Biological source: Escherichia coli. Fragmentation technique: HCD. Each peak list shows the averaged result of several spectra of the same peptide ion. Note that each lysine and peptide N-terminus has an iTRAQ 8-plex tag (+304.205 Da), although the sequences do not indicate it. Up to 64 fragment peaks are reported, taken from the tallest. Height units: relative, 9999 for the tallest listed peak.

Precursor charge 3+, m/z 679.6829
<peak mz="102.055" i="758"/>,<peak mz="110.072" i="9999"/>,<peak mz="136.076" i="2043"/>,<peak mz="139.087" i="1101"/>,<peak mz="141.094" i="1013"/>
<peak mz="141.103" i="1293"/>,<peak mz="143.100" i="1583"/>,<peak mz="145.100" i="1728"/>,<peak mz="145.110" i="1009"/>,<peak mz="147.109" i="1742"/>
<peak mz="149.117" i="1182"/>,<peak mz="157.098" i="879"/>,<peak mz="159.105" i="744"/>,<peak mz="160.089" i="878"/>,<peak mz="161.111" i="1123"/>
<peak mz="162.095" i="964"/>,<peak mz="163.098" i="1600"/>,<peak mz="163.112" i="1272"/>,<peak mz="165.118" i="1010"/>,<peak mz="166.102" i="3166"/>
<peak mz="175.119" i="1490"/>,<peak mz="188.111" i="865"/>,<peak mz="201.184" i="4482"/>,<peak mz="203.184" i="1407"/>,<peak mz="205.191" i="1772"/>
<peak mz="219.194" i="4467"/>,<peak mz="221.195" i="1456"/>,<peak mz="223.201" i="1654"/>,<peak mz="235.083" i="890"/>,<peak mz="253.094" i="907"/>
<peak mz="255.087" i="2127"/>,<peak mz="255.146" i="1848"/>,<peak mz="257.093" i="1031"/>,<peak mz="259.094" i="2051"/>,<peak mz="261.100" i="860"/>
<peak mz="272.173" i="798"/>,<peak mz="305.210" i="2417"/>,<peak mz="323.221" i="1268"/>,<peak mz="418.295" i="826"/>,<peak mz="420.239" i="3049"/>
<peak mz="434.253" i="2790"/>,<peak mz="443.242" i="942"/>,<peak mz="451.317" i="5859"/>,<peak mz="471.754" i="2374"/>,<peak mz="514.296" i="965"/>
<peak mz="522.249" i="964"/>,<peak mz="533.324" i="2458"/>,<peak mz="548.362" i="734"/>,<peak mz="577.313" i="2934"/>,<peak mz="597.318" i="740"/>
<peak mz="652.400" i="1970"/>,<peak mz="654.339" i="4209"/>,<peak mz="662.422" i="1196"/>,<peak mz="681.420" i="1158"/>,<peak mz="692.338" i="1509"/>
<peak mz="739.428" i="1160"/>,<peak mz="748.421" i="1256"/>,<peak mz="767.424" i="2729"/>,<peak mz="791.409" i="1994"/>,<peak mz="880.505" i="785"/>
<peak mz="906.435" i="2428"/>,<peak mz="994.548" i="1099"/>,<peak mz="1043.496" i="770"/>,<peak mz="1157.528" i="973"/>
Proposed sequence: EYGIINHDVDSFAPR
P(correct): 99%
Mods: only the fixed ones | Matched intensity: 39% | Backbone bonds with an ion: 12 of 14 | Source protein: Hydroxylamine reductase (hcp, P75825) | Protein positions: 54-68
Assigned peaks:
ion	m/z
imm E	102.055
imm H	110.072
imm Y	136.076
y1	175.119
y2-NH3	255.146
y2	272.173
tag ion	305.210
b1	434.253
y9²⁺	522.249
y5	577.313
b2	597.318
b3	654.339
y6	692.338
a4	739.428
b4	767.424
y7	791.409
b5	880.505
y8	906.435
b6	994.548
y9	1043.496
y10	1157.528